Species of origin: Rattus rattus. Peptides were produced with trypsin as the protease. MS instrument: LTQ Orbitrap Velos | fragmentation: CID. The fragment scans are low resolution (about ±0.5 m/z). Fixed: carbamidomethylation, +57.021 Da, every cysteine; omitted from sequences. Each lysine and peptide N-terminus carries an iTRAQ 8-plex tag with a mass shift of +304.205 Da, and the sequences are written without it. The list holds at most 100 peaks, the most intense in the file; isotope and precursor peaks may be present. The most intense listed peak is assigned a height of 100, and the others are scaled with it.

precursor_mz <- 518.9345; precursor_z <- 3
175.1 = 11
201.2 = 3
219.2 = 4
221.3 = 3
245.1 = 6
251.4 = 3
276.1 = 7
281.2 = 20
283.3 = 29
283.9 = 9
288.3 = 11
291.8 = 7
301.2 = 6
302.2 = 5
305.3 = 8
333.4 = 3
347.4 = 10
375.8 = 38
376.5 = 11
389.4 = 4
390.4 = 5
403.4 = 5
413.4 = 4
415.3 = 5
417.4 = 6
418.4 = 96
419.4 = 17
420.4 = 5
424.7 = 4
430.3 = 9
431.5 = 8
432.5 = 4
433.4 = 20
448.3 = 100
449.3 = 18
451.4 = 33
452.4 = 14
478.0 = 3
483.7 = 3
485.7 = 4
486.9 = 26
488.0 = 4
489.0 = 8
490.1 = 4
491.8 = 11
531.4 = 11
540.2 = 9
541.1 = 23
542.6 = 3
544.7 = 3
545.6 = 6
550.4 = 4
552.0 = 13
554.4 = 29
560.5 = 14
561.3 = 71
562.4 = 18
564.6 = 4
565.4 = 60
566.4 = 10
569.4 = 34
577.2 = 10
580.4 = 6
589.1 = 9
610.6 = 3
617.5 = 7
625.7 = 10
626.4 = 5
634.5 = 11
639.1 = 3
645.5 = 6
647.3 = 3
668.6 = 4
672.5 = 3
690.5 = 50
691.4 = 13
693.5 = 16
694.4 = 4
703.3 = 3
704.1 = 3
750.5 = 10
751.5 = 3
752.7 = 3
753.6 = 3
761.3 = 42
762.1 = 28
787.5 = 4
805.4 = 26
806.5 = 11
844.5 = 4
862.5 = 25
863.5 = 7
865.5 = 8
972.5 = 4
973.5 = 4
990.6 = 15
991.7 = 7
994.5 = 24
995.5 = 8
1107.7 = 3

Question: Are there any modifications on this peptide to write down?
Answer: Yes, modified as follows: oxidation on M2.

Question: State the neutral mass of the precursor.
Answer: 1553.782 Da [(m/z − 1.00728) × 3].

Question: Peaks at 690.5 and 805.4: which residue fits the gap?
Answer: The gap is 114.9, which matches aspartate (D), residue mass 115.0.

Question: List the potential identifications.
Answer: LM(ox)QGDEICLR
Match probability: 99%

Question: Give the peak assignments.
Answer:
448.3	y3
418.4	b1
561.3	y4
565.4	b2
690.5	y5
375.8	b4 2+
569.4	y9 2+
554.4	b7 2+
805.4	y6
486.9	y8-H2O 2+
862.5	y7
994.5	b6
433.4	b5 2+
562.4	y4 13C
449.3	y3 13C
419.4	b1 13C
693.5	b3
990.6	y8
560.5	y9-H2O 2+
691.4	y5 13C
288.3	y2
634.5	b8 2+
175.1	y1
806.5	y6 13C
347.4	b3 2+
750.5	b4
566.4	b2 13C
430.3	y3-H2O
995.5	b6 13C
865.5	b5
991.7	y8 13C
863.5	y7 13C
403.4	y6 2+
390.4	a1
972.5	y8-H2O
844.5	y7-H2O
694.4	b3 13C
751.5	b4 13C
1107.7	b7

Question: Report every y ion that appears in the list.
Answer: y1, y2, y3, y4, y5, y6, y7, y8 and y9.

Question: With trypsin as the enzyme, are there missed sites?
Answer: No missed cleavages.